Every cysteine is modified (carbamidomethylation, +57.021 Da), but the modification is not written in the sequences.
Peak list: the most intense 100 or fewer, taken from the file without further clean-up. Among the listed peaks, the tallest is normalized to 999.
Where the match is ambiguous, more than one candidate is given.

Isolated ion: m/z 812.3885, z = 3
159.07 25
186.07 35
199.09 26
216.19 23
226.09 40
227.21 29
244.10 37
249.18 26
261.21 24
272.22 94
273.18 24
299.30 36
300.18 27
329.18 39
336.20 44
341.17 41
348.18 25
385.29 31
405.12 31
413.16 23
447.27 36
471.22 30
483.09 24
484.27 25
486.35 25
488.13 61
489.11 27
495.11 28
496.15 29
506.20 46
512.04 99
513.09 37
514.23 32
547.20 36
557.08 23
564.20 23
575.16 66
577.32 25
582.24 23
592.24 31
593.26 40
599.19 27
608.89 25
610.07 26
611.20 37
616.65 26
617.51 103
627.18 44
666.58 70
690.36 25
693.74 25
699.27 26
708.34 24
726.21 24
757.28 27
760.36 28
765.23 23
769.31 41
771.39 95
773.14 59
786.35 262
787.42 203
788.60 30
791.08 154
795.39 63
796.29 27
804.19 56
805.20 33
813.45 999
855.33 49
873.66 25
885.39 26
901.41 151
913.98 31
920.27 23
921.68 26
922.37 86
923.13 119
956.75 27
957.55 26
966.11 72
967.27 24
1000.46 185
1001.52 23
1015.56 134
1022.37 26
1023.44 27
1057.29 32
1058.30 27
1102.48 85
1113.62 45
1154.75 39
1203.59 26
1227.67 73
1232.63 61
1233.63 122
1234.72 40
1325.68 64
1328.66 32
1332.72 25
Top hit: ENDM(+15.99)SPSNNVVPIHVPPTTENK
Confidence: 0.99
Modifications: oxidation on M4; Molecular formula: C102H163N29O38S; Calculated monoisotopic mass: 2434.1435 Da; Share of listed intensity explained: 20%; Bond coverage: 13 of 21; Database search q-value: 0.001; Order not fixed by the main ion series: E1-N2, D3-M4, S7-N8, N9-V10, P12-I13, N21-K22
Marked peaks:
mz,ion
216.19,a(2)
226.09,b(2)-H2O
244.10,b(2)
261.21,y(2)
341.17,b(3)-H2O
488.13,b(4)-H2O
506.20,b(4)
512.04,y(9)++
592.24,y(5)
593.26,b(5)
666.58,y(12)++
690.36,b(6)
773.14,y(14)++
786.35,y(7)
873.66,y(16)++
885.39,y(8)
922.37,b(17)++ or y(17)++
1022.37,y(9)
1023.44,b(19)++
1203.59,b(11)
1232.63,y(11)

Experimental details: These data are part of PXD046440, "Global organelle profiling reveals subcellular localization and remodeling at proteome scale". Species listed for the study: Homo sapiens and Human coronavirus OC43. The study maps the subcellular location of human proteins by immuno-capture of organelles and subcellular structures from HEK293 cells carrying CRISPR-introduced endogenous tags, followed by mass spectrometry. It also profiles how protein localization changes after infection with coronavirus OC43. A centrifugation-based nuclear/organelle/cytosol fractionation complements the immunoprecipitations. Digestion: trypsin. Data were collected with HCD fragmentation on Orbitrap Fusion Lumos. Expect fragment mass errors of up to 0.5 m/z.